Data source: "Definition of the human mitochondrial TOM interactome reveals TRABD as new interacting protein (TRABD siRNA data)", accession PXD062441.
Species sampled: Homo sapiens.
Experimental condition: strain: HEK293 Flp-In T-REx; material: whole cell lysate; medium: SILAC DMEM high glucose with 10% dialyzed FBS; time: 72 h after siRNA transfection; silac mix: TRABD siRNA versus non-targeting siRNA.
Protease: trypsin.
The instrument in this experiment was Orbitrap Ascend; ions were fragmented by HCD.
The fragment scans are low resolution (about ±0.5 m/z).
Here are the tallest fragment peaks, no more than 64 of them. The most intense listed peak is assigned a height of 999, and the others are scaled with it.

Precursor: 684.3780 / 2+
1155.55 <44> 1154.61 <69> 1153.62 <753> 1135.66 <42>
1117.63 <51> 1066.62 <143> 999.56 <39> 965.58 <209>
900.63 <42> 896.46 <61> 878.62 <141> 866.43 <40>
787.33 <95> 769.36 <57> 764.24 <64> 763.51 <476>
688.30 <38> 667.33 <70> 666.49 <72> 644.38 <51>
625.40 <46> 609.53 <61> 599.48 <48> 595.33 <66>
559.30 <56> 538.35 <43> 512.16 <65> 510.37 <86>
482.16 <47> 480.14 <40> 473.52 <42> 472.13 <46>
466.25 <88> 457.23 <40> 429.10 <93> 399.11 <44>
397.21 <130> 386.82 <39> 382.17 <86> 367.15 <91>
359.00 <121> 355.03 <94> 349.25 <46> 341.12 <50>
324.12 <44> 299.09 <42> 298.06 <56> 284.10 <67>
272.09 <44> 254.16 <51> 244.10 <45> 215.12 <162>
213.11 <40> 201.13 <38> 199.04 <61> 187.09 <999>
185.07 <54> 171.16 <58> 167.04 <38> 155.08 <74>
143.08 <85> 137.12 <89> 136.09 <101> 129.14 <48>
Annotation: 155.08: y(1)+ +K(+8.01), 254.16: y(2)+ +V, 367.15: y(3)+ +L, 466.25: y(4)+ +V, 595.33: y(5)+ +E, 666.49: y(6)+ +A, 763.51: y(7)+ +P, 382.17: y(7)++, 878.62: y(8)+ +D, 965.58: y(9)+ +S, 1066.62: y(10)+ +T, 1153.62: y(11)+ +S, 215.12: b(2)+ +TI, 349.25: y(3)-H2O+, 1135.66: y(11)-H2O+, 284.10: b(3)-H2O+, 187.09: a(2)+, 1154.61: y(11)+ M+1
Sequences that fit:
#1 TISTSDPAEVLVK(+8.01), 0.99
Mods: a heavy SILAC label on K13; Molecular formula: C53[13C]6H102N12[15N]2O22; Theoretical neutral mass: 1366.7435 Da; Mass error: -1.5 ppm; Intensity explained: 58%; Bonds covered: 11 of 12; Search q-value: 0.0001; Protein: Protein LYRIC (MTDH, Q86UE4); Location: 492-504; Organism: Homo sapiens; Order not shown by the fragments: T1-I2